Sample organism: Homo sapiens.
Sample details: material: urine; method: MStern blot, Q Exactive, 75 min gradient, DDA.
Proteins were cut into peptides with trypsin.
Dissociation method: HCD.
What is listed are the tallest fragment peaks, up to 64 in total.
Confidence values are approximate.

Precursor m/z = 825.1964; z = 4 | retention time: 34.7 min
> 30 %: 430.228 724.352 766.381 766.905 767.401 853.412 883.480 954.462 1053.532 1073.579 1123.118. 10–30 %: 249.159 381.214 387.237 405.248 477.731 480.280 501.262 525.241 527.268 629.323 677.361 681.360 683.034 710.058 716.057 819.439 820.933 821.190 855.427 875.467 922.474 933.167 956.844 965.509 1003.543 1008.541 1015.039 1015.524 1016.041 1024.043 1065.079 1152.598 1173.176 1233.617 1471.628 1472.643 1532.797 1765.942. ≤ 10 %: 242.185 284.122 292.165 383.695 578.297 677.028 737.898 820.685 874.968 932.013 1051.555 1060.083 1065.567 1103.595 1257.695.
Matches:
1) KYLKYSKNILDRQDPPSVVVTSHQAPGEK	0.99
Mods: none | Elemental formula: C147H237N41O45 | Calculated mass: 3296.7517 Da | Mass error: +1.4 ppm | Protein: Zinc-alpha-2-glycoprotein (AZGP1, P25311)
Peaks accounted for:
242.185,LK internal
284.122,PGE internal
292.165,b2
381.214,PPSV internal
383.695,y7^2
387.237,b3-H2O
405.248,b3
430.228,y4
477.731,y9^2
480.280,PPSVV internal
501.262,y5
527.268,y10^2
629.323,y6
683.034,b17^3
716.057,b18^3
766.381,y7
766.905,y15^2
767.401,y15^2 13C
820.685,precursor-H2O^4
820.933,precursor-NH3^4
821.190,precursor-NH3^4 13C
853.412,y8
874.968,b14-NH3^2
883.480,b14^2
922.474,y25^3
932.013,b15^2
933.167,b24^3
954.462,y9
956.844,b25^3
1008.541,b8-NH3
1015.039,b17-H2O^2
1024.043,b17^2
1053.532,y10
1065.079,b18-NH3^2
1073.579,b18^2
1123.118,b19^2
1152.598,y11
1257.695,b22-H2O^2
1532.797,y15
1765.942,b14